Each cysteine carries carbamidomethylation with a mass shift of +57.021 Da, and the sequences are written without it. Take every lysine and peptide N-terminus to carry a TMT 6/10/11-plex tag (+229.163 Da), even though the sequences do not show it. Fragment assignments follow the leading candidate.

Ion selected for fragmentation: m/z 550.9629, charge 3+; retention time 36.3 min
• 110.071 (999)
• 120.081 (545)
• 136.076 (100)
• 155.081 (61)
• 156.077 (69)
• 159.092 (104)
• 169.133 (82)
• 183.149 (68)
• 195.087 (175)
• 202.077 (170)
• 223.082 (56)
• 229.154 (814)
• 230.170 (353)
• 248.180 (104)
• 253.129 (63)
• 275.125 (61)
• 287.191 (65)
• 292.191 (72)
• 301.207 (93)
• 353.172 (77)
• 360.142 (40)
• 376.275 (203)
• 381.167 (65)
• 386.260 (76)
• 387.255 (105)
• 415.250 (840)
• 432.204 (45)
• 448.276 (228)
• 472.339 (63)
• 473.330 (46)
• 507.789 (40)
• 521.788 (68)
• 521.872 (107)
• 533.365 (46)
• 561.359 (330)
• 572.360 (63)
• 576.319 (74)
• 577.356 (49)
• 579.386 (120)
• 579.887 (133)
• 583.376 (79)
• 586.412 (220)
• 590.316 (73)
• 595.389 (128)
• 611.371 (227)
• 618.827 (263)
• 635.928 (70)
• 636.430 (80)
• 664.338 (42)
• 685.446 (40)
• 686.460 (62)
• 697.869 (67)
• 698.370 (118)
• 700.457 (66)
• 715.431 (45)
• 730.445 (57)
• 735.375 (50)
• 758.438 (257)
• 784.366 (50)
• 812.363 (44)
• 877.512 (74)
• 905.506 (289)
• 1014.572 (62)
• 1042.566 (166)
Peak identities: 110.071 Imm-H, 120.081 Imm-F, 159.092 Imm-W, 195.087 internal HG, 229.154 y(2), 230.170 cleaved tag, 275.125 internal HH, 287.191 b(1), 381.167 internal HGW, 387.255 a(2), 415.250 b(2), 432.204 internal FFH, 521.788 b(7)++, 583.376 a(4), 590.316 b(8)++, 611.371 b(4), 618.827 b(9)++, 730.445 a(5), 758.438 b(5), 877.512 a(6), 905.506 b(6), 1014.572 a(7), 1042.566 b(7)
Peptide: GQPVFFHHGWPL, confident
Mods: only the fixed ones; Chemical formula: C79[13C]4H112N19[15N]O16; Mass error: -0.1 ppm; Bond coverage: 9 of 11; Observed mass: 1649.867 Da; Specificity: one end was not made by the enzyme

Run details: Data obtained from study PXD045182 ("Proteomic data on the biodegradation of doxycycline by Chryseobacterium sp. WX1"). Taxon: Chryseobacterium sp. P567. Sample details: strain: WX1; material: cells; time: 24 h; medium: doxycycline degradation medium. The proteins underwent trypsin digestion. Fragmentation by HCD; spectra measured on Orbitrap Exploris 480.